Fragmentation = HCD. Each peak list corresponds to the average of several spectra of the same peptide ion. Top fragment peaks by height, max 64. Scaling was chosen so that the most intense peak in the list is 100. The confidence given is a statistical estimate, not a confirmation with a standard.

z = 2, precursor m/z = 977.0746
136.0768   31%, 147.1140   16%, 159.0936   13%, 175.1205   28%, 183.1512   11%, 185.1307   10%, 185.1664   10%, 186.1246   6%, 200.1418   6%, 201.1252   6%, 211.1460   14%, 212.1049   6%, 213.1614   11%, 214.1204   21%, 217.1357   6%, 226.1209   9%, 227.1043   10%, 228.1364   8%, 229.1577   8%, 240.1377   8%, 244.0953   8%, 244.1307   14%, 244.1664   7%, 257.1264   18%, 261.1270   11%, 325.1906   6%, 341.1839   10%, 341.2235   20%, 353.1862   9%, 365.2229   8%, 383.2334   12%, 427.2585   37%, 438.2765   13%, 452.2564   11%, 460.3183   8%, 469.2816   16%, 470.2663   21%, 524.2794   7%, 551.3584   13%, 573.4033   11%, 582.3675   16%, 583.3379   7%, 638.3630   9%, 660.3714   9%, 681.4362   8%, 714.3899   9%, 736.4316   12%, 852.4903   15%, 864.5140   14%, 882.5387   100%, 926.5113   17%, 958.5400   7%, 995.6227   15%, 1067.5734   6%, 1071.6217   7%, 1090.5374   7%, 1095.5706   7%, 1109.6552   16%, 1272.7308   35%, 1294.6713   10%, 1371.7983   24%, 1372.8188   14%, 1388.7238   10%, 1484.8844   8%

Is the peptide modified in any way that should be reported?
Nope.

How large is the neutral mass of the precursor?
Using (m/z − 1.00728) × 2, the mass is 1952.135 Da.

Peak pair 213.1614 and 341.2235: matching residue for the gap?
The difference is 128.0621, which corresponds to glutamine (Q), residue mass 128.0586.

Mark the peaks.
147.1140 → y1 +K
460.3183 → y4 +TLV
573.4033 → y5 +I
882.5387 → y8 +PPD
995.6227 → y9 +L
1109.6552 → y10 +N
1272.7308 → y11 +Y
1371.7983 → y12 +V
1484.8844 → y13 +L
213.1614 → b2 +VL
341.2235 → b3 +Q
469.2816 → b4 +Q
582.3675 → b5 +L
681.4362 → b6 +V
958.5400 → b8 +YN
1071.6217 → b9 +L
229.1577 → y2-NH3
452.2564 → b4-NH3
185.1664 → a2
183.1512 → int LP-CO
200.1418 → int NL-CO
211.1460 → int LP
228.1364 → int NL
257.1264 → int QQ
325.1906 → int NLP
524.2794 → int PPDIT
136.0768 → immonium Y
1372.8188 → y12 isotope

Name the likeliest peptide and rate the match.
VLQQLVYNLPPDITLVK [secure, 99%]

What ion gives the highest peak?
That's y8 at m/z 882.5387, in other words the last 8 residues (PPDITLVK), charge 1+.

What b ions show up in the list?
b2, b3, b4, b5, b6, b8 and b9.

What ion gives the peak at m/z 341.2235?
m/z 341.2235 is labelled b3, which refers to the first 3 residues (VLQ), charge 1+.